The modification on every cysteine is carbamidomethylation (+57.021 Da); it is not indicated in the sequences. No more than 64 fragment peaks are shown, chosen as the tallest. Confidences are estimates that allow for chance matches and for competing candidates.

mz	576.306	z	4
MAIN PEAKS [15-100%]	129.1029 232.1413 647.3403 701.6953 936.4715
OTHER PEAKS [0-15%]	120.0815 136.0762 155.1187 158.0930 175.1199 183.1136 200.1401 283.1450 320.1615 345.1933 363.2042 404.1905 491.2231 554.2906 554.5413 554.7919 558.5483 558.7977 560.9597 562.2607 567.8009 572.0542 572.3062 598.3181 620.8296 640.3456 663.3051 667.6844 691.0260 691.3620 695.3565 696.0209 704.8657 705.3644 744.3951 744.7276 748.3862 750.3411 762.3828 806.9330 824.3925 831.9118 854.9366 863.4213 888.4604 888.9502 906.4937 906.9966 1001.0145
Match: AKYFIRDEFLRISTASGDGR
How sure: 0.99
Share of listed intensity explained: 69%; Bonds covered: 15 of 19; Protein's organism: Homo sapiens
Annotated peaks:
120.08  imm. F
136.08  imm. Y
158.09  y1-NH3
175.12  y1
183.11  b2-NH3
200.14  b2
232.14  y2
345.19  b3-H2O
363.20  b3
404.19  y4
491.22  y5
558.55  y19++++
558.80  y19++++ isotope
562.26  y6
572.05  precursor-NH3++++
572.31  precursor-NH3++++ isotope
598.32  y16+++
640.35  y12++
647.34  y17+++
663.31  y7
691.03  b18+++
691.36  b18+++ isotope
701.70  y18+++
704.87  y13++
705.36  y13++ isotope
744.40  y19+++
744.73  y19+++ isotope
750.34  y8
762.38  y14++
831.91  y15-NH3++
863.42  y9
888.46  y16-NH3++
906.49  b15++
907.00  b15++ isotope

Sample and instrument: Sample origin: Homo sapiens. Enzymatic digestion was performed using trypsin. Fragmentation: HCD.